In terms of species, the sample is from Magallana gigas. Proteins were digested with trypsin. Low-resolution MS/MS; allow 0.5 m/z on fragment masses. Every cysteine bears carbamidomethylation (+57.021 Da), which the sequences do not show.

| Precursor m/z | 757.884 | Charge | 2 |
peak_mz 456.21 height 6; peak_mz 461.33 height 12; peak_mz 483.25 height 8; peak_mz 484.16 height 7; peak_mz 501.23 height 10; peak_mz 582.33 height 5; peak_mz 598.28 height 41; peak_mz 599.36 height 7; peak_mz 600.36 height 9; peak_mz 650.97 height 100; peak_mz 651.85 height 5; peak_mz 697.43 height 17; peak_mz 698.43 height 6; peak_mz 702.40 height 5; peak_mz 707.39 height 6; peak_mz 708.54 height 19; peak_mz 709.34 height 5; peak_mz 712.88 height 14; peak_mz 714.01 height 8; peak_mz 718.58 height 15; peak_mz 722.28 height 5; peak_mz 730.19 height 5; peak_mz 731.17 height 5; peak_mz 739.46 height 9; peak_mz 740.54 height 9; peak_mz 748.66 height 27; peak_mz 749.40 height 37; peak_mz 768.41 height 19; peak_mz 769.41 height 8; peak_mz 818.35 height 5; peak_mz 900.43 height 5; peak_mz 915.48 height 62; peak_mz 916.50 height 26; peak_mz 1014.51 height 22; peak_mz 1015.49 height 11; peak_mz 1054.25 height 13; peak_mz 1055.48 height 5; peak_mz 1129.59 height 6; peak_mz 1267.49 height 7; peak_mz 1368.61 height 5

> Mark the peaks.
461.33 y(4) | 483.25 b(5)-H2O | 501.23 b(5) | 582.33 b(6)-H2O | 598.28 y(5) | 599.36 y(5) 13C | 600.36 b(6) | 650.97 y(12) 2+ | 697.43 y(6) | 698.43 y(6) 13C | 708.54 y(13) 2+ | 730.19 b(7)-NH3 | 748.66 precursor-H2O 2+ | 768.41 y(7) | 769.41 y(7) 13C | 818.35 b(8) | 900.43 b(9)-NH3 | 915.48 y(8) | 916.50 y(8) 13C | 1014.51 y(9) | 1015.49 y(9) 13C | 1054.25 b(10) | 1129.59 y(10) | 1267.49 b(12) | 1368.61 b(13)

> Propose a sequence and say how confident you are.
VDGNDVFAVHNVTK (confidence 99%)

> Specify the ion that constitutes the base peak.
It is y(12) 2+ at m/z 650.97: the last 12 residues (GNDVFAVHNVTK), charge 2+.

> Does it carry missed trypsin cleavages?
No.